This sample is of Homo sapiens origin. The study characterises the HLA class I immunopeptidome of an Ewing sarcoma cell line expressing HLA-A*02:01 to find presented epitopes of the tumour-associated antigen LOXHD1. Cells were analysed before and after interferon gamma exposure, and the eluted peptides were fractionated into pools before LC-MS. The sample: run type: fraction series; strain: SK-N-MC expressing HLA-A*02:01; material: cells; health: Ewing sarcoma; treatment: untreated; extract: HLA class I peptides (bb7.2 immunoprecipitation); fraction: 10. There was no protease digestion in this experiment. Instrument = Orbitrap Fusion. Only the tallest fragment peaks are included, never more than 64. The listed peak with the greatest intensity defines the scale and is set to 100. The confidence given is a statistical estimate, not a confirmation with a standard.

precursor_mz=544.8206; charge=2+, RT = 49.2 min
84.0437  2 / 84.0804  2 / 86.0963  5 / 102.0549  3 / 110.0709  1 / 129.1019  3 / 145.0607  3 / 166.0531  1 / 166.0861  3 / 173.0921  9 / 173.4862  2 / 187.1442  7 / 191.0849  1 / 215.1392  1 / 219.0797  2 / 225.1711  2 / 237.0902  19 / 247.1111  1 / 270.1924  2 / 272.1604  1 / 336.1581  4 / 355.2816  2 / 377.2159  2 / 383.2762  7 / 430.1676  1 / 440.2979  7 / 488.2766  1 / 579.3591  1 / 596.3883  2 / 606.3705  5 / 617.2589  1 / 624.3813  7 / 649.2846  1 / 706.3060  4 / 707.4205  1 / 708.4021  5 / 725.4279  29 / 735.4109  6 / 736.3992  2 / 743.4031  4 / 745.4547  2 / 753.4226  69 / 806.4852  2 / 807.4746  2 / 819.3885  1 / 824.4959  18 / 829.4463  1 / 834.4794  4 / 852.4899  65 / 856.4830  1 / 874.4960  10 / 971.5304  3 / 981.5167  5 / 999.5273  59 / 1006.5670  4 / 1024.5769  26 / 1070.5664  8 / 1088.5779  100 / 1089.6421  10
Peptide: TLEERISKL [speculative]; else TLESLRELK [speculative]; else TLEEKLRSL [speculative]
The fragments do not clearly separate these candidates.
Observed mass: 1087.627 Da
Assigned peaks for the first candidate: 84.0437 (imm. E-18) | 84.0804 (imm. K-17) | 86.0963 (imm. L/I) | 102.0549 (imm. E) | 187.1442 (a2) | 215.1392 (b2) | 745.4547 (y6) | 829.4463 (b7) | 856.4830 (y7-18) | 874.4960 (y7)
Looks chimeric with: RLLGPSEVM[+15.9949]A (2+), giving 237.0902 (y2) | 270.1924 (b2) | 336.1581 (y3) | 383.2762 (b3) | 440.2979 (b4) | 624.3813 (b6) | 649.2846 (y6) | 706.3060 (y7) | 753.4226 (b7) | 819.3885 (y8) | 852.4899 (b8) | 999.5273 (b9)